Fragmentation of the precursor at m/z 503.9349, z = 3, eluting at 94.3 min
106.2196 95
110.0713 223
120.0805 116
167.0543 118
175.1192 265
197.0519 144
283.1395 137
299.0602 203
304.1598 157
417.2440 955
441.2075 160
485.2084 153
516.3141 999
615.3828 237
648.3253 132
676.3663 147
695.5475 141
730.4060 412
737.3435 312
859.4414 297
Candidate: ASPAGGPLEDVVIER
Certainty: high, 99%
Formula: C65H108N18O23 | Mass error: -0.4 ppm | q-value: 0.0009 | Protein's organism: Homo sapiens | Precursor neutral mass: 1508.783 Da | Order taken from the database: A1-S2, P3-G6, P7-L8
What each peak is:
106.2196 95 none
110.0713 223 none
120.0805 116 none
167.0543 118 none
175.1192 265 y1
197.0519 144 none
283.1395 137 PAGG internal
299.0602 203 none
304.1598 157 y2
417.2440 955 y3
441.2075 160 b6
485.2084 153 none
516.3141 999 y4
615.3828 237 y5
648.3253 132 none
676.3663 147 y13²⁺
695.5475 141 none
730.4060 412 y6
737.3435 312 none
859.4414 297 y7

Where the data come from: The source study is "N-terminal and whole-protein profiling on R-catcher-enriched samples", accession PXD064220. Source organism: Homo sapiens. Conditions of this sample: material: cell line lysate, R-catcher-enriched proteins; treatment: R-catcher pull-down (N-terminal arginylation binder); extract: whole-protein tryptic digest, high-pH RPLC fractionated; fraction: high-pH fraction 05. Peptides were generated by digestion with trypsin. Fragmentation was carried out by HCD, with Q Exactive as the instrument.